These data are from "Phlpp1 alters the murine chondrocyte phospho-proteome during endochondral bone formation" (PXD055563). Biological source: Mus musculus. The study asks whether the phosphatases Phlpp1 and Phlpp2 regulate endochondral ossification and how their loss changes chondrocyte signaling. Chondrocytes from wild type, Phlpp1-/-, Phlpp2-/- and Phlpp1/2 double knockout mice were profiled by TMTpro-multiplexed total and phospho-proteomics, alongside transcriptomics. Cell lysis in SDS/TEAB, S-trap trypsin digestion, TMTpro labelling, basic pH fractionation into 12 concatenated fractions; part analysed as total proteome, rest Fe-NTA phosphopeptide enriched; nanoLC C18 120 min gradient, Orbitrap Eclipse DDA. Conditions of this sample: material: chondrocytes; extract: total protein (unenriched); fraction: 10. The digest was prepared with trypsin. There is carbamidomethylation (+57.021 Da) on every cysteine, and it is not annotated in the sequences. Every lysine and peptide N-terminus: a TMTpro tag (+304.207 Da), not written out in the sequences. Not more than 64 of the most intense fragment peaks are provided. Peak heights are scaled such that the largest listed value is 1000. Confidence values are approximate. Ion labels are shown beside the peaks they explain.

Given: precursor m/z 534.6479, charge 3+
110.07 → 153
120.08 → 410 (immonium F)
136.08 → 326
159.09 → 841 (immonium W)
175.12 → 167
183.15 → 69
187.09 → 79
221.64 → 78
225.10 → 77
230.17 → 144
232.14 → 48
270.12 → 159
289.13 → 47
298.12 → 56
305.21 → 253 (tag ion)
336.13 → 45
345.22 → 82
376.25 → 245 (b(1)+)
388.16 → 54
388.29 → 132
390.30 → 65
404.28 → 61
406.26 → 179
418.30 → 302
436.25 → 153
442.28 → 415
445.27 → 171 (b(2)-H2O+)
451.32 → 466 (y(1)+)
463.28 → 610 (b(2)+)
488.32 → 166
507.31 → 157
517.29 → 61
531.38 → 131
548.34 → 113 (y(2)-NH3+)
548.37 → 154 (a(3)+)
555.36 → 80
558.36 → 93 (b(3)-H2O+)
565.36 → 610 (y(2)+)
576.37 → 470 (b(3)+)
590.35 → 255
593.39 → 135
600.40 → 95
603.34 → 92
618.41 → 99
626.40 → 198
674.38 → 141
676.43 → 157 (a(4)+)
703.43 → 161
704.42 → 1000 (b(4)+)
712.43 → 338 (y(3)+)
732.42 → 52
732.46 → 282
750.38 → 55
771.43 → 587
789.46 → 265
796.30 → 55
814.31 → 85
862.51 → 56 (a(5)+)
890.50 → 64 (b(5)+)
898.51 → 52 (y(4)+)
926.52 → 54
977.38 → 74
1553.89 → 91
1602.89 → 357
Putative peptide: ASLQWFNK 99%
Molecular formula: C63[13C]14H118N14[15N]4O18; Precursor error: -0.2 ppm; Intensity explained: 48%; Cleavages seen: 7 of 7; Neutral mass: 1600.922 Da